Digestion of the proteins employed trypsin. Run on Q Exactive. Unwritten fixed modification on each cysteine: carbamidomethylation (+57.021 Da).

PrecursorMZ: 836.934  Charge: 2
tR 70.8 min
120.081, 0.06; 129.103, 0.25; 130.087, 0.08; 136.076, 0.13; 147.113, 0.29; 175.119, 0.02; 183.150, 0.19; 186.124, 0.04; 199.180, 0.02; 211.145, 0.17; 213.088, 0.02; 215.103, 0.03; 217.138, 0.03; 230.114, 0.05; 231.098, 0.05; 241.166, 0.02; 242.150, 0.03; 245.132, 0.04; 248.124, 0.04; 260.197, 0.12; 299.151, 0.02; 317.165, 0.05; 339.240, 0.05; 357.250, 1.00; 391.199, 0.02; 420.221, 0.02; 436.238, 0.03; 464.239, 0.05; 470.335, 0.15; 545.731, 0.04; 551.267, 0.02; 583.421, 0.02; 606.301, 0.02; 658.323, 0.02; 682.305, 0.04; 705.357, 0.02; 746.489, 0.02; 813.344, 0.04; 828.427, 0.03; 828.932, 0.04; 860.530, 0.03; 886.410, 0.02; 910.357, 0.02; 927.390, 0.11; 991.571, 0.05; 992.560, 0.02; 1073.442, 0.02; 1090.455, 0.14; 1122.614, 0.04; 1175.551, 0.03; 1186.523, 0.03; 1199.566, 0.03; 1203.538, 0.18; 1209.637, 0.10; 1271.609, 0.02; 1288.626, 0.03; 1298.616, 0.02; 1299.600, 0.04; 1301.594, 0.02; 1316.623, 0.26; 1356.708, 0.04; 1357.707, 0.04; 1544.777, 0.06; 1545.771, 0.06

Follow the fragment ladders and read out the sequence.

The neutral mass is 1671.853 Da for the 2+ precursor at m/z 836.934.

y ions read from the C-terminal end; the starting point is water plus a proton (19.018):
y1 147.113: +128.095 = K
y2 260.197: +113.084 = L/I
y3 357.250: +97.053 = P
y4 470.335: +113.085 = L/I
y5 583.421: +113.086 = L/I
y6 746.489: +163.068 = Y
y7 860.530: +114.041 = N
y8 991.571: +131.041 = M
y9 1122.614: +131.043 = M
y10 1209.637: +87.023 = S
y11 1356.708: +147.071 = F
y13 1544.777: +188.069 = a gap that fits G + M, or S + T (order open)
Difference between MH+ and the last y ion: 128.08 = K

Stepping through the b ions from the N-terminus, beginning from a proton (1.007):
b2 186.124: +185.117 = a gap that fits G + K (order open)
b3 317.165: +131.041 = M
b5 551.267: +234.102 = a gap that fits A + Y, or F + S, or H + P (order open)
b6 682.305: +131.038 = M
b7 813.344: +131.039 = M
b8 927.390: +114.046 = N
b9 1090.455: +163.065 = Y
b10 1203.538: +113.083 = L/I
b11 1316.623: +113.085 = L/I
Last b ion to whole peptide (MH+, less water): 338.23 = a stretch that the mass alone does not identify

Given the precursor mass, the b ion at 186.124 and the y ion at 1544.777 break bonds that are 57.03 apart: G

Assigned peptide KGMFSMMNYLLPLK, theoretical mass 1671.855 Da. Telling L from I takes more than these masses.

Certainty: firm
Fragment assignments: 120.081 immonium F; 129.103 y1-H2O; 130.087 y1-NH3; 136.076 immonium Y; 147.113 y1; 183.150 int. LP-CO; 186.124 b2; 211.145 int. LP; 260.197 y2; 299.151 b3-H2O; 317.165 b3; 339.240 y3-H2O; 357.250 y3; 391.199 int. NYL; 470.335 y4; 545.731 b9 2+; 551.267 b5; 583.421 y5; 682.305 b6; 746.489 y6; 813.344 b7; 828.427 precursor-NH3 2+; 828.932 precursor-NH3 2+ M+1; 860.530 y7; 910.357 b8-NH3; 927.390 b8; 991.571 y8; 992.560 y8 M+1; 1090.455 b9; 1122.614 y9; 1175.551 a10; 1203.538 b10; 1209.637 y10; 1288.626 a11; 1298.616 b11-H2O; 1299.600 b11-NH3; 1316.623 b11; 1356.708 y11; 1357.707 y11 M+1; 1544.777 y13; 1545.771 y13 M+1